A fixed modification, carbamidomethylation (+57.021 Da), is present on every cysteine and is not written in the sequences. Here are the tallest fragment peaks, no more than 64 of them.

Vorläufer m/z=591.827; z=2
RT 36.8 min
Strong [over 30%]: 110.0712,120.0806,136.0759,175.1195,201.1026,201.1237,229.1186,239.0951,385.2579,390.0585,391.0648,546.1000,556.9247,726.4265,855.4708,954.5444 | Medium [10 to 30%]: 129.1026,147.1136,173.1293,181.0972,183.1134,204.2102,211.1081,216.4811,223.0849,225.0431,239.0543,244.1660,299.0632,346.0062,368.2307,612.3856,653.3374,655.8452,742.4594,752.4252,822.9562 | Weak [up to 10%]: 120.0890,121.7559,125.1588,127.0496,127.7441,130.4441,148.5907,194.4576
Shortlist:
#1 EVVENNLPLR	confident, 99%
Formula: C51H87N15O17 | Matched intensity: 40% | Bonds covered: 6 of 9 | Neutral mass: 1181.639 Da | Stretches of unproven order: E1-V2, N6-L7, P8-L9
Interpreted peaks: [(175.1195, "y(1)"), (385.2579, "y(3)"), (612.3856, "y(5)"), (726.4265, "y(6)"), (855.4708, "y(7)"), (954.5444, "y(8)"), (229.1186, "b(2)"), (368.2307, "y(3)-NH3"), (211.1081, "b(2)-H2O"), (201.1237, "a(2)")]

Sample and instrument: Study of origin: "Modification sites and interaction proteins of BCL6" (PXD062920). Species of origin: Homo sapiens. Conditions of this sample: material: BCL6 immunocomplex gel band; extract: BCL6 immunoprecipitation, in-gel trypsin digest; treatment: bait: BCL6. The protease used was trypsin. The instrument was Orbitrap Fusion Lumos, and the fragmentation method was HCD.